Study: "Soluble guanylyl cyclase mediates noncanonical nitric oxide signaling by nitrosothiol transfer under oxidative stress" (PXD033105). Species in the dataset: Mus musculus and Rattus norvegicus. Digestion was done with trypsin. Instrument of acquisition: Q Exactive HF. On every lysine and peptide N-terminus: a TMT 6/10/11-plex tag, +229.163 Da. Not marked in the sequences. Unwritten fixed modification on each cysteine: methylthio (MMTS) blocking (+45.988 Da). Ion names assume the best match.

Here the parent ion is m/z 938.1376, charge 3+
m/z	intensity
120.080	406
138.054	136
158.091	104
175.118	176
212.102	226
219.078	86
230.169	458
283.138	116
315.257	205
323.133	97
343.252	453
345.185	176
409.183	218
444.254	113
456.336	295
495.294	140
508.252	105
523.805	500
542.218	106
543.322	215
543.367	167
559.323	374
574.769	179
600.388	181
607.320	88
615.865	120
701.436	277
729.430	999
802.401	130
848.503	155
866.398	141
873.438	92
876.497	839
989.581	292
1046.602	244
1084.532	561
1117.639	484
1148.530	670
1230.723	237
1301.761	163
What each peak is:
120.080 imm. F
158.091 y1-NH3
175.118 y1
212.102 internal-PN
219.078 internal-AM[Oxidation]
230.169 intact tag
283.138 internal-PNA
315.257 a1
343.252 b1
345.185 y3-CH4SO
409.183 y3
444.254 y4-CH4SO
456.336 b2
508.252 y4
542.218 internal-PNAGSD
543.322 y5-CH4SO
543.367 b3
574.769 y11++
600.388 b4
607.320 y5
701.436 a5
729.430 b5
802.401 y8-CH4SO
848.503 a6
866.398 y8
873.438 y9-CH4SO
876.497 b6
989.581 b7
1046.602 b8
1084.532 y11-CH4SO
1117.639 b9
1148.530 y11
1230.723 b10
1301.761 b11
Best match: LISGEFIGALAM[Oxidation]SEPNAGSDVVSM[Oxidation]R
P(correct): 0.99
Also possible: none
Mods: oxidation on M12 and oxidation on M24
Formula: C117[13C]4H199N30[15N]O41S2
Calculated mass: 2811.3986 Da
Error: -2.7 ppm
Explained intensity: 87%
Bond coverage: 17 of 24
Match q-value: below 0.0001
Taxon: Rattus norvegicus
Precursor neutral mass: 2811.391 Da